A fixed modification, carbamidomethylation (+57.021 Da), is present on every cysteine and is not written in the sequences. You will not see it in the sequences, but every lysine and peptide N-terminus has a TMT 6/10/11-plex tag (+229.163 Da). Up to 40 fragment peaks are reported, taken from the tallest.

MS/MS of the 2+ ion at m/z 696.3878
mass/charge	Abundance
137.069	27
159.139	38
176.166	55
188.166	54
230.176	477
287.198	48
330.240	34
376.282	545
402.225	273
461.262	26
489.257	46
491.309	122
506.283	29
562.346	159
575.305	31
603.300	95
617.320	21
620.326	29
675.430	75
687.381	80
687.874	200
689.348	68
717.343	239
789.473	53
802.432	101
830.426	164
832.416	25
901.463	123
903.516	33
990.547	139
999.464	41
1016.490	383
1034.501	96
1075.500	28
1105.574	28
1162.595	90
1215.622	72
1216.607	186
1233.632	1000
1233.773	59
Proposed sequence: GDSNNLADK - high, 99%
Mods: only the fixed ones
Chemical formula: C52[13C]8H100N14[15N]2O21
Calculated mass: 1390.7458 Da
Precursor error: +10.9 ppm
Matched intensity: 57%
Bonds covered: 8 of 8
Protein: Alanine--tRNA ligase (alaS, Q8X3W8)
Residues: 723-731
Organism: Escherichia coli
Neutral mass: 1390.761 Da
Peak assignments: 376.282 y1 | 491.309 y2 | 562.346 y3 | 675.430 y4 | 789.473 y5 | 903.516 y6 | 990.547 y7 | 1105.574 y8 | 287.198 b1 | 402.225 b2 | 489.257 b3 | 603.300 b4 | 717.343 b5 | 830.426 b6 | 901.463 b7 | 1016.490 b8 | 999.464 b8-17 | 461.262 a3 | 575.305 a4 | 689.348 a5 | 802.432 a6 | 687.381 prec-18^2 | 687.874 prec-17^2

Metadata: Biological source: Escherichia coli. Conditions of this sample: strain: DH5-alpha; material: cell lysate digest; medium: LB broth. The proteins had been digested by trypsin. How were the spectra acquired? On Orbitrap Fusion, using HCD.